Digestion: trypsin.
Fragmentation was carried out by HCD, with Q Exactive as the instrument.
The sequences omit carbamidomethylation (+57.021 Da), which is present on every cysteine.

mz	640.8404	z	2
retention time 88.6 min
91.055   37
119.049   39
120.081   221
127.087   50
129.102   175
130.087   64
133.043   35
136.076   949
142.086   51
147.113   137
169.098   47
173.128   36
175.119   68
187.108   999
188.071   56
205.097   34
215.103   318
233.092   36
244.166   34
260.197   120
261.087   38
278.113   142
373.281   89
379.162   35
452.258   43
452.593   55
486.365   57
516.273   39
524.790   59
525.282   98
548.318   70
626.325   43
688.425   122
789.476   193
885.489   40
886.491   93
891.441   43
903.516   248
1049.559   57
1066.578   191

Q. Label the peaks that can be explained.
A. y1 +K (147.113) | y2 +L (260.197) | y3 +I (373.281) | y4 +I (486.365) | y6 +SD (688.425) | y7 +T (789.476) | y8 +N (903.516) | y8 2+ (452.258) | y9 +Y (1066.578) | b2 +DV (215.103) | y1-H2O (129.102) | y1-NH3 (130.087) | y8-NH3 (886.491) | y9-NH3 (1049.559) | y9-H2O 2+ (524.790) | y9-NH3 2+ (525.282) | a2 (187.108) | internal-YN (278.113) | internal-YNT (379.162) | immonium Y (136.076)

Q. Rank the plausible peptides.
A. DVYNTSDIILK
Conf.: very high